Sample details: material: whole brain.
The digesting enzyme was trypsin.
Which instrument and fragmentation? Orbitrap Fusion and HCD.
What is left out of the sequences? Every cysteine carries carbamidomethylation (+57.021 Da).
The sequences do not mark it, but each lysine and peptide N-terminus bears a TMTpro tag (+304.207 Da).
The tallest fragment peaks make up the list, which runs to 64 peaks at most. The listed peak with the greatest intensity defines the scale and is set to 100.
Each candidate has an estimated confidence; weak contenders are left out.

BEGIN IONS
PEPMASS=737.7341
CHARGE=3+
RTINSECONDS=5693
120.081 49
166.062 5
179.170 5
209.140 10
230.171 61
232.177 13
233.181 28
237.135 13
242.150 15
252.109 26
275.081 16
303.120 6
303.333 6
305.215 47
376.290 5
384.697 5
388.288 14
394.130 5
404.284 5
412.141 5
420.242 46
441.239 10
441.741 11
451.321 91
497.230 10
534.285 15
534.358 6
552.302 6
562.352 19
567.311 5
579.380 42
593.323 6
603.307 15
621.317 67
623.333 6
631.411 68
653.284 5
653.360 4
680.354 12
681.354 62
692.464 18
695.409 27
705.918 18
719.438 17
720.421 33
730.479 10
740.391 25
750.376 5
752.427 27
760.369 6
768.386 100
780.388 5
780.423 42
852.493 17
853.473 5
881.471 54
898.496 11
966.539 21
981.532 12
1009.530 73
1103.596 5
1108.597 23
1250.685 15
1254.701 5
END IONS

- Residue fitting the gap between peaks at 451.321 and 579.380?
  Between the peaks lies a gap of 128.059, matching glutamine (Q), for which the residue mass is 128.059.

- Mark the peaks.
  Imm-F at 120.08, internal-VH-CO at 209.14, internal-VH at 237.14, internal-LQ at 242.15, internal-HN at 252.11, internal-NC at 275.08, intact tag at 305.22, internal-HNC at 412.14, b1+ at 420.24, y1+ at 451.32, b2+ at 534.29, y6++ at 552.30, y2-NH3+ at 562.35, y2+ at 579.38, a3+ at 593.32, b3-H2O+ at 603.31, b3+ at 621.32, b8++ at 623.33, b9++ at 680.35, y3+ at 692.46, a4+ at 740.39, b4-H2O+ at 750.38, b10++ at 760.37, b4+ at 768.39, y4+ at 852.49, a5+ at 853.47, b5+ at 881.47, y5+ at 966.54, a6+ at 981.53, b6+ at 1009.53, y6+ at 1103.60, b7+ at 1108.60

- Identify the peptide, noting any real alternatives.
  DNSFLQVHNCIQK
Confidence: 0.99
Close rivals: none found

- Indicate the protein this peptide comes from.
  Voltage-dependent calcium channel gamma-2 subunit (Cacng2, Q71RJ2), residues 293 to 305.

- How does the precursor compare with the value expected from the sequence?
  The deviation from the calculated m/z of 737.7327 is +1.9 ppm.